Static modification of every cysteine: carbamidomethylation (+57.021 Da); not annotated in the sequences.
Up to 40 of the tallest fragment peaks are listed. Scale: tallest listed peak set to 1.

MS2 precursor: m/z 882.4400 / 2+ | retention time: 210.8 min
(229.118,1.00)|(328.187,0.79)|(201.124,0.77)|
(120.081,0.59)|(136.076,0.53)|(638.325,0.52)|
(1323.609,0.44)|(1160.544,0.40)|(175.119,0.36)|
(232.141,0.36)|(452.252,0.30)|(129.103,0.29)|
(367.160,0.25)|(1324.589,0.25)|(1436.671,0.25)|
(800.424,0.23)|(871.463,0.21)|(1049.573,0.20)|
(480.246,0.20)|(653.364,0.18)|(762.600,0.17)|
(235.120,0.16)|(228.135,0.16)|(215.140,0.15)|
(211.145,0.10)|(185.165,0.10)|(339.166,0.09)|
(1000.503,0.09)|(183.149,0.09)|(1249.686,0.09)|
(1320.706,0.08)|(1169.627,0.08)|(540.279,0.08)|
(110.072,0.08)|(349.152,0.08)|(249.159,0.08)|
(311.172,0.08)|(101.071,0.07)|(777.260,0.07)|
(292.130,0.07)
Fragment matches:
  175.119 y1
  540.279 y4
  653.364 y5
  800.424 y6
  871.463 y7
  1000.503 y8
  1160.544 y9
  1323.609 y10
  1436.671 y11
  229.118 b2
  328.187 b3
  201.124 a2
  215.140 internal LT
  120.081 immonium F
  136.076 immonium Y
Candidates, best first:
  DLVLYCEAFLTTYR	99%
Modified residues: only the fixed ones
Elemental formula: C81H122N18O24S
Monoisotopic mass: 1762.8600 Da
Precursor error: +3.1 ppm
Explained intensity: 60%
Protein match: Rap guanine nucleotide exchange factor 1 (RAPGEF1, Q13905)
Location: 711-724
Taxon: Homo sapiens
Neutral mass: 1762.865 Da
Residues whose order the peaks leave open: D1-L2, T11-Y13

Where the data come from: Sample from Homo sapiens. Experimental condition: material: peripheral blood mononuclear cells; treatment: inflammatory stimulation; extract: cytoplasmic protein fraction; method: Q Exactive, shotgun LC-MS/MS. The proteins underwent trypsin digestion. Method used for fragmentation: HCD.